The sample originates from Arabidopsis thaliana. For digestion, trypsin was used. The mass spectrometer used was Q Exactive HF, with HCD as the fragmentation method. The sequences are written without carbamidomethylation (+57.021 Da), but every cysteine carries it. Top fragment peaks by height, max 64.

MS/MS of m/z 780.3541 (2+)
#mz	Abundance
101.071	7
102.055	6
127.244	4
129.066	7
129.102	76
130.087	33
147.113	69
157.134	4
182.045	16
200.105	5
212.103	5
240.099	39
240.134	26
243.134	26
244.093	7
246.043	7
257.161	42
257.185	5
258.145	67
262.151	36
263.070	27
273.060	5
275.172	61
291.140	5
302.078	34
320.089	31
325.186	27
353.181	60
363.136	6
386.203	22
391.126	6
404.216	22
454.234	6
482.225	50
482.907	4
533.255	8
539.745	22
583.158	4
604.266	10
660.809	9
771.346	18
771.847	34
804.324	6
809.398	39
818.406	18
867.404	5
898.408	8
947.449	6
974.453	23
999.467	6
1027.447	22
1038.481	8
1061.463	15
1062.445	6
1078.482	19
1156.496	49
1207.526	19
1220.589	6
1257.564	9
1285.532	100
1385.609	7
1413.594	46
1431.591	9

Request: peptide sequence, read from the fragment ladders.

The precursor appears at m/z 780.3541 with charge 2+; its neutral mass is 1558.694 Da.

Starting from water plus a proton (19.018), the y series reads from the C-terminus:
y1 147.113: +128.095 = K
y2 275.172: +128.059 = Q
y3 404.216: +129.044 = E
y4 533.255: +129.039 = E
y6 818.406: +285.151 = a gap (could be E + R, or V + W, in either order)
y7 947.449: +129.043 = E
y8 1078.482: +131.033 = M
y9 1207.526: +129.044 = E
Interval from the last y ion to the full peptide (MH+): 352.17 = a gap, left open

The b series is read from the N-terminus and starts from a proton (1.007):
b? 240.099: +239.092 = a gap, left open
b? 353.181: +113.082 = L/I
b? 482.225: +129.044 = E
b? 898.408: +416.183 = a gap, left open
b? 1027.447: +129.039 = E
b? 1156.496: +129.049 = E
b? 1285.532: +129.036 = E
b? 1413.594: +128.062 = Q
The gap from the last b ion to the whole peptide (MH+, less water) is 128.10, which corresponds to K

Given the precursor mass, the b ion at 898.408 and the y ion at 818.406 break bonds that are 156.11 apart: R

Reading, N- to C-terminus: (239.092 Da)LEMEREEEQK (unresolved stretches are given as masses). L stands for leucine or isoleucine, which have the same mass.

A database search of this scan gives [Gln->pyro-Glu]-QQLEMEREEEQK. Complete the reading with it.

- [Gln->pyro-Glu]-QQ: calculated 239.091, observed 239.092
The peptide's calculated mass is 1558.693 Da.

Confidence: almost certain, 99%
Peak annotations:
- 101.07: immonium Q
- 102.06: immonium E
- 129.10: y1-H2O
- 130.09: y1-NH3
- 147.11: y1
- 212.10: a2
- 240.10: b2
- 243.13: LE internal
- 257.16: y2-H2O
- 258.15: y2-NH3
- 275.17: y2
- 325.19: a3
- 353.18: b3
- 386.20: y3-H2O
- 404.22: y3
- 482.23: b4
- 533.26: y4
- 539.75: y8^2+
- 604.27: y9^2+
- 660.81: y10^2+
- 771.35: precursor-H2O^2+
- 771.85: precursor-NH3^2+
- 818.41: y6
- 898.41: b7
- 947.45: y7
- 1027.45: b8
- 1061.46: y8-NH3
- 1078.48: y8
- 1156.50: b9
- 1207.53: y9
- 1285.53: b10
- 1385.61: a11
- 1413.59: b11